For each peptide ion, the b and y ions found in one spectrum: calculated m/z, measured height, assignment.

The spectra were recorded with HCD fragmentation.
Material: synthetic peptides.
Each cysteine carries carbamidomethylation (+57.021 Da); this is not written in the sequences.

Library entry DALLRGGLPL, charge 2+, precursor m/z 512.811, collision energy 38
	mz: 838.551; int: 11; ann: y_8
	mz: 796.468; int: 45; ann: b_8
	mz: 725.467; int: 17; ann: y_7
	mz: 683.383; int: 19; ann: b_7
	mz: 626.362; int: 1; ann: b_6
	mz: 612.383; int: 7; ann: y_6
	mz: 569.341; int: 5; ann: b_5
	mz: 413.239; int: 1; ann: b_4
	mz: 399.260; int: 2; ann: y_4
	mz: 363.237; int: 2; ann: y_7++
	mz: 300.155; int: 8; ann: b_3
	mz: 229.155; int: 100; ann: y_2
	mz: 187.071; int: 7; ann: b_2
	mz: 132.102; int: 4; ann: y_1

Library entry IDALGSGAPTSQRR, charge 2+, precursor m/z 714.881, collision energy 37
	mz: 1254.644; int: 3; ann: b_13
	mz: 1016.523; int: 8; ann: y_10
	mz: 959.502; int: 5; ann: y_9
	mz: 872.470; int: 4; ann: y_8
	mz: 815.448; int: 2; ann: y_7
	mz: 744.411; int: 7; ann: y_6
	mz: 685.352; int: 2; ann: b_8
	mz: 658.339; int: 8; ann: y_13++
	mz: 614.314; int: 1; ann: b_7
	mz: 600.826; int: 100; ann: y_12++
	mz: 565.307; int: 9; ann: y_11++
	mz: 546.311; int: 1; ann: y_4
	mz: 508.765; int: 7; ann: y_10++
	mz: 480.254; int: 3; ann: y_9++
	mz: 459.279; int: 1; ann: y_3
	mz: 436.738; int: 4; ann: y_8++
	mz: 408.228; int: 1; ann: y_7++
	mz: 300.155; int: 39; ann: b_3
	mz: 229.118; int: 34; ann: b_2
	mz: 175.119; int: 17; ann: y_1

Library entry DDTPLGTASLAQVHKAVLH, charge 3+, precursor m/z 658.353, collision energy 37
	mz: 1002.584; int: 5; ann: y_9
	mz: 931.547; int: 3; ann: y_8
	mz: 803.489; int: 3; ann: y_7
	mz: 772.949; int: 3; ann: y_15++
	mz: 716.407; int: 8; ann: y_14++
	mz: 704.420; int: 8; ann: y_6
	mz: 637.372; int: 4; ann: y_12++
	mz: 567.361; int: 4; ann: y_5
	mz: 501.796; int: 2; ann: y_9++
	mz: 439.266; int: 4; ann: y_4
	mz: 352.714; int: 2; ann: y_6++
	mz: 332.109; int: 2; ann: b_3
	mz: 269.161; int: 13; ann: y_2
	mz: 231.061; int: 12; ann: b_2
	mz: 156.077; int: 100; ann: y_1

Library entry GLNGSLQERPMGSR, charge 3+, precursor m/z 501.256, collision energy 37
	mz: 666.328; int: 100; ann: y_12++
	mz: 609.306; int: 51; ann: y_11++
	mz: 580.796; int: 16; ann: y_10++
	mz: 547.266; int: 27; ann: y_5
	mz: 537.280; int: 22; ann: y_9++
	mz: 480.738; int: 19; ann: y_8++
	mz: 416.708; int: 6; ann: y_7++
	mz: 352.187; int: 10; ann: y_6++
	mz: 175.119; int: 20; ann: y_1
	mz: 171.113; int: 16; ann: b_2

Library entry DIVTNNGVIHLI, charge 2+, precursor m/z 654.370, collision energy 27
	mz: 1079.621; int: 37; ann: y_10
	mz: 1063.553; int: 3; ann: b_10
	mz: 980.552; int: 100; ann: y_9
	mz: 879.505; int: 37; ann: y_8
	mz: 765.462; int: 20; ann: y_7
	mz: 714.342; int: 2; ann: b_7
	mz: 657.320; int: 4; ann: b_6
	mz: 651.419; int: 19; ann: y_6
	mz: 594.397; int: 6; ann: y_5
	mz: 588.822; int: 3; ann: b_11++
	mz: 543.277; int: 2; ann: b_5
	mz: 540.314; int: 35; ann: y_10++
	mz: 495.329; int: 21; ann: y_4
	mz: 490.780; int: 12; ann: y_9++
	mz: 440.256; int: 4; ann: y_8++
	mz: 429.234; int: 11; ann: b_4
	mz: 382.245; int: 29; ann: y_3
	mz: 328.187; int: 34; ann: b_3
	mz: 245.186; int: 5; ann: y_2
	mz: 229.118; int: 93; ann: b_2
	mz: 132.102; int: 3; ann: y_1

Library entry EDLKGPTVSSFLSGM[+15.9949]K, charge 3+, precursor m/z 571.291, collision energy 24
	mz: 1161.579; int: 8; ann: b_11
	mz: 1014.510; int: 11; ann: b_10
	mz: 971.487; int: 3; ann: y_9
	mz: 927.478; int: 7; ann: b_9
	mz: 872.418; int: 58; ann: y_8
	mz: 840.446; int: 23; ann: b_8
	mz: 791.911; int: 5; ann: y_15++
	mz: 785.386; int: 53; ann: y_7
	mz: 741.378; int: 24; ann: b_7
	mz: 734.397; int: 12; ann: y_14++
	mz: 698.354; int: 58; ann: y_6
	mz: 681.351; int: 3; ann: b_13++
	mz: 677.855; int: 6; ann: y_13++
	mz: 637.835; int: 5; ann: b_12++
	mz: 613.808; int: 3; ann: y_12++
	mz: 581.293; int: 4; ann: b_11++
	mz: 551.286; int: 100; ann: y_5
	mz: 543.277; int: 3; ann: b_5
	mz: 507.759; int: 4; ann: b_10++
	mz: 486.256; int: 7; ann: b_4
	mz: 486.247; int: 7; ann: y_9++
	mz: 464.243; int: 8; ann: b_9++
	mz: 438.202; int: 92; ann: y_4
	mz: 436.713; int: 27; ann: y_8++
	mz: 420.727; int: 7; ann: b_8++
	mz: 393.197; int: 13; ann: y_7++
	mz: 371.193; int: 3; ann: b_7++
	mz: 358.161; int: 2; ann: b_3
	mz: 351.170; int: 25; ann: y_3
	mz: 349.681; int: 19; ann: y_6++
	mz: 294.148; int: 3; ann: y_2
	mz: 276.147; int: 5; ann: y_5++
	mz: 245.077; int: 7; ann: b_2
	mz: 147.113; int: 6; ann: y_1

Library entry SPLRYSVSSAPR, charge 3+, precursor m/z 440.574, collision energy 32
	mz: 977.505; int: 1; ann: b_9
	mz: 890.473; int: 1; ann: b_8
	mz: 866.437; int: 3; ann: y_8
	mz: 803.441; int: 7; ann: b_7
	mz: 704.373; int: 25; ann: b_6
	mz: 703.373; int: 3; ann: y_7
	mz: 617.341; int: 27; ann: b_5
	mz: 616.841; int: 22; ann: y_11++
	mz: 616.341; int: 9; ann: y_6
	mz: 573.301; int: 1; ann: b_11++
	mz: 568.315; int: 47; ann: y_10++
	mz: 517.273; int: 100; ann: y_5
	mz: 511.773; int: 10; ann: y_9++
	mz: 489.256; int: 1; ann: b_9++
	mz: 454.277; int: 9; ann: b_4
	mz: 445.740; int: 1; ann: b_8++
	mz: 430.241; int: 50; ann: y_4
	mz: 402.224; int: 4; ann: b_7++
	mz: 352.690; int: 8; ann: b_6++
	mz: 343.209; int: 21; ann: y_3
	mz: 309.174; int: 13; ann: b_5++
	mz: 272.172; int: 21; ann: y_2
	mz: 259.140; int: 3; ann: y_5++
	mz: 227.642; int: 2; ann: b_4++
	mz: 215.624; int: 1; ann: y_4++
	mz: 185.092; int: 7; ann: b_2
	mz: 175.119; int: 14; ann: y_1
	mz: 172.108; int: 1; ann: y_3++
	mz: 136.589; int: 1; ann: y_2++

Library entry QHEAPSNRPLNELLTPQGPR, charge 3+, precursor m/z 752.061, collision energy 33
	mz: 1334.743; int: 8; ann: y_12
	mz: 995.029; int: 72; ann: y_18++
	mz: 930.508; int: 69; ann: y_17++
	mz: 894.989; int: 100; ann: y_16++
	mz: 881.520; int: 7; ann: y_8
	mz: 846.463; int: 6; ann: y_15++
	mz: 768.436; int: 11; ann: y_7
	mz: 745.926; int: 3; ann: y_13++
	mz: 743.873; int: 3; ann: b_13++
	mz: 655.352; int: 10; ann: y_6
	mz: 554.305; int: 13; ann: y_5
	mz: 395.167; int: 8; ann: b_3
	mz: 329.193; int: 2; ann: y_3
	mz: 266.125; int: 10; ann: b_2
	mz: 175.119; int: 6; ann: y_1

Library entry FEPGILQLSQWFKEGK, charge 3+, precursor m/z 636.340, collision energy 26
	mz: 1363.737; int: 1; ann: y_11
	mz: 1250.653; int: 1; ann: y_10
	mz: 1122.594; int: 2; ann: y_9
	mz: 1009.510; int: 4; ann: y_8
	mz: 922.478; int: 1; ann: y_7
	mz: 880.473; int: 1; ann: y_15++
	mz: 815.951; int: 100; ann: y_14++
	mz: 794.420; int: 3; ann: y_6
	mz: 767.425; int: 6; ann: y_13++
	mz: 738.914; int: 2; ann: y_12++
	mz: 682.372; int: 6; ann: y_11++
	mz: 625.830; int: 2; ann: y_10++
	mz: 608.340; int: 2; ann: y_5
	mz: 561.801; int: 1; ann: y_9++
	mz: 461.272; int: 2; ann: y_4
	mz: 397.713; int: 1; ann: y_6++
	mz: 333.177; int: 2; ann: y_3
	mz: 277.118; int: 22; ann: b_2
	mz: 147.113; int: 1; ann: y_1